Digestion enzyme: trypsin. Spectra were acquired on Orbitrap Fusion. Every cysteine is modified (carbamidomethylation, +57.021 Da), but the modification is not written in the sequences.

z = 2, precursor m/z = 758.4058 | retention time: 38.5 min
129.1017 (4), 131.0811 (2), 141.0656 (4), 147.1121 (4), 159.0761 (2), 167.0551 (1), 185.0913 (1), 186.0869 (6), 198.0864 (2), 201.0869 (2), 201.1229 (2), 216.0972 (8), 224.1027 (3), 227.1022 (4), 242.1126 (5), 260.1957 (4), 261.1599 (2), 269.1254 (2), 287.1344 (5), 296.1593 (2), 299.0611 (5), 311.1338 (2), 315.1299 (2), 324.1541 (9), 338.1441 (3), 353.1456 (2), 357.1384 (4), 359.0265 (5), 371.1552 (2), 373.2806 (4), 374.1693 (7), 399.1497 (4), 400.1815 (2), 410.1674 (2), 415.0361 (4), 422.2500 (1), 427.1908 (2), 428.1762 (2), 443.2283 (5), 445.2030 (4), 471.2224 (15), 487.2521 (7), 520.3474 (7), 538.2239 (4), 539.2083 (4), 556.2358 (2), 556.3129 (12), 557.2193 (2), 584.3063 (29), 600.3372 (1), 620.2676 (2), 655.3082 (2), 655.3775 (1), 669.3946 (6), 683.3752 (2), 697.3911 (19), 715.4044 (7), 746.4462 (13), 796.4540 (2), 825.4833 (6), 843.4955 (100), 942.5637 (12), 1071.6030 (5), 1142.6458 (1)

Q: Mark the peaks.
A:
147.11: y1+ +K
260.20: y2+ +I
373.28: y3+ +L
520.35: y4+ +F
746.45: y6+ +PE
843.50: y7+ +P
422.25: y7++
942.56: y8+ +V
1071.60: y9+ +E
1142.65: y10+ +A
159.08: b2+ +GT
374.17: b4+ +TN
445.20: b5+ +A
129.10: y1-H2O+
825.48: y7-H2O+
141.07: b2-H2O+
242.11: b3-H2O+
357.14: b4-NH3+
427.19: b5-H2O+
428.18: b5-NH3+
556.24: b6-H2O+
557.22: b6-NH3+
655.31: b7-H2O+
131.08: a2+
186.09: int. NA
198.09: int. TN-H2O
201.09: int. AE
216.10: int. TN
227.10: int. PE
261.16: int. FL
269.13: int. TNA-H2O
287.13: int. TNA
315.13: int. NAE
324.15: int. PPE
471.22: int. PPEF
487.25: int. PEFL
584.31: int. PPEFL
600.34: int. PEFLI
697.39: int. PPEFLI

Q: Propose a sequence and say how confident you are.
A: GTTNAEVPPEFLIK (confidence 0.99)

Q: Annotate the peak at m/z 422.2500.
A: Assignment for m/z 422.2500: y7++, i.e. the last 7 residues (PPEFLIK), charge 2+.

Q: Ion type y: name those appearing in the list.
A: y1, y2, y3, y4, y6, y7, y8, y9 and y10.